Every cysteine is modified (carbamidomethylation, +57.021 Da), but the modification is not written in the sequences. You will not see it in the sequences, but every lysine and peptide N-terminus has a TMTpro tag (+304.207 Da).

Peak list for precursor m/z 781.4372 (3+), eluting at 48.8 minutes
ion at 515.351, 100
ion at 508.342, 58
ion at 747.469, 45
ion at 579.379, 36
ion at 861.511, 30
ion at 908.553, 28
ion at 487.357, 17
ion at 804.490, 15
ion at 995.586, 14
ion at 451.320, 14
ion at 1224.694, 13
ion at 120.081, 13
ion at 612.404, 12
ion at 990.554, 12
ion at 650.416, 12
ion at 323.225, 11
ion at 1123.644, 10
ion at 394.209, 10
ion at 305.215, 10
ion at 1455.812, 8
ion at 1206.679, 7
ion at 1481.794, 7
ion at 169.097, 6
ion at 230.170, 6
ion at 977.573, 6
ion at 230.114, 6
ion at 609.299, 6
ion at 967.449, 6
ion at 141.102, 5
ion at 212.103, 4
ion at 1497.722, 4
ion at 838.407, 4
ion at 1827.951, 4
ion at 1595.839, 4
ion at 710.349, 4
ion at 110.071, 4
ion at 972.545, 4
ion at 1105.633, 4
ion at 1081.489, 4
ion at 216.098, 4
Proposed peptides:
- PLPPAQSQTQEGGPAAGK | near certain
Mods: only the fixed ones
Theoretical neutral mass: 2341.2887 Da
Share of listed intensity explained: 89%
From protein: Microtubule-associated protein 6 (Map6, Q63560)
Residues whose order the peaks leave open: P1-L2, P4-Q6
Ions assigned: 451.320 is y1, 508.342 is y2, 579.379 is y3, 650.416 is y4, 747.469 is y5, 804.490 is y6, 861.511 is y7, 990.554 is y8, 1827.951 is y16, 515.351 is b2, 612.404 is b3, 908.553 is b6, 995.586 is b7, 1123.644 is b8, 1224.694 is b9, 1481.794 is b11, 1595.839 is b13, 972.545 is y8-H2O, 977.573 is b7-H2O, 1105.633 is b8-H2O, 1206.679 is b9-H2O, 487.357 is a2, 141.102 is int. PA-CO, 169.097 is int. PA, 212.103 is int. GGP, 216.098 is int. QS, 230.114 is int. QT, 394.209 is int. PPAQ, 609.299 is int. PPAQSQ, 305.215 is tag ion

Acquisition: organism=Rattus norvegicus. Digestion protease: trypsin. The data come from Q Exactive HF.